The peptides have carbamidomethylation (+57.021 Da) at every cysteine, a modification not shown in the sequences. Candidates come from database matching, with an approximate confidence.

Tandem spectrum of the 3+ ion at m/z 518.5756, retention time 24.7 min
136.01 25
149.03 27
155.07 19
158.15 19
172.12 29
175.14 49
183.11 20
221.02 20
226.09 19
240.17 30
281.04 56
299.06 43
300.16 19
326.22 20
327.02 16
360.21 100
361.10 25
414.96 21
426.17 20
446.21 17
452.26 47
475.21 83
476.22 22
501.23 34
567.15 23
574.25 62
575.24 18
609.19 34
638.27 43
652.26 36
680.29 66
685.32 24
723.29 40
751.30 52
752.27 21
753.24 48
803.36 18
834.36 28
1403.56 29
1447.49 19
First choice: CREYAATQVDGQR - 99%
Modifications: only the fixed ones | Calculated monoisotopic mass: 1552.7052 Da | Precursor error: -0.2 ppm | Backbone bonds with an ion: 8 of 12 | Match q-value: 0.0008 | Organism: Escherichia coli | Observed mass: 1552.705 Da
Fragment matches:
m/z 175.14: y1
m/z 360.21: y3
m/z 475.21: y4
m/z 574.25: y5
m/z 803.36: y7
m/z 446.21: b3
m/z 609.19: b4
m/z 680.29: b5
m/z 751.30: b6
m/z 158.15: y1-NH3
m/z 685.32: y6-NH3
m/z 299.06: b2-H2O
m/z 834.36: b7-H2O
m/z 652.26: a5
m/z 136.01: immonium Y
m/z 361.10: y3 M+1
m/z 476.22: y4 M+1
m/z 575.24: y5 M+1
m/z 752.27: b6 M+1

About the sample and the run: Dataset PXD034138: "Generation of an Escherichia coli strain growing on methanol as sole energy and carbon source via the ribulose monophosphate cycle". Sample source (organism): Escherichia coli. The sample: material: cells. Proteolytic enzyme: trypsin. Which instrument? Orbitrap Fusion Lumos. Fragment m/z values are accurate only to about 0.5.